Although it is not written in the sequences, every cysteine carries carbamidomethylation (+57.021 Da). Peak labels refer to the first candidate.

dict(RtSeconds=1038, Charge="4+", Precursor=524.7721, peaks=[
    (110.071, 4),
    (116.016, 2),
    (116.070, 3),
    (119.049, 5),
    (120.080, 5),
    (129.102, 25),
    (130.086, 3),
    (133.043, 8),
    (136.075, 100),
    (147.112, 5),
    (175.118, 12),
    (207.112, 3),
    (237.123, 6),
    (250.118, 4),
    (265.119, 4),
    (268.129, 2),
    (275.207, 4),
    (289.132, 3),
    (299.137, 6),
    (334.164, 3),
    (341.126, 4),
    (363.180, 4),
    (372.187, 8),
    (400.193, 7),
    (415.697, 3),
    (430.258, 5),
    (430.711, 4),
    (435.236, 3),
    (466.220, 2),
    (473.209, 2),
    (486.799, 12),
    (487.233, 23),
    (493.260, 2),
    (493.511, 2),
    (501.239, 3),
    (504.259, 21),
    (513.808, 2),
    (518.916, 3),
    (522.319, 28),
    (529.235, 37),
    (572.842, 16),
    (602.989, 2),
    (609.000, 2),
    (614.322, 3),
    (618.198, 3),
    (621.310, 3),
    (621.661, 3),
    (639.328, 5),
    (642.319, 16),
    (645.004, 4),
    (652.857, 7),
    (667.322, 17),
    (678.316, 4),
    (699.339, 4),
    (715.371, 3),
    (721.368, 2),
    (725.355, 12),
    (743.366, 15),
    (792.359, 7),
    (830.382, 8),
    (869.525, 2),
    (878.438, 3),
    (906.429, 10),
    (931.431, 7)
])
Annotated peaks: {"175.118": "y1", "430.258": "y7^2", "486.799": "y8^2", "522.319": "y9^2", "572.842": "y10^2", "652.857": "y11^2", "645.004": "y17^3", "678.316": "b6", "792.359": "b7", "513.808": "y9-NH3^2", "207.112": "a2", "133.043": "Imm-C(cam)", "136.075": "Imm-Y"}
Match: YARTEGNCTALTRGELKR
Est. probability: 99%
Modified residues: only the fixed ones
Molecular formula: C86H146N30O29S
Mass error: +0.0 ppm
Bond coverage: 8 of 17
Protein: Cornulin (CRNN, Q9UBG3)
Precursor neutral mass: 2095.059 Da
Residues the ladder does not order: A2-G6, T12-K17

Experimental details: organism=Homo sapiens. The sample: material: urine; clinical group: healthy; extract: protein fraction (ultrafiltration retentate, digested); fraction: fraction 7-9; method: LC-MS/MS, Q Exactive. The peptide ions were fragmented by HCD.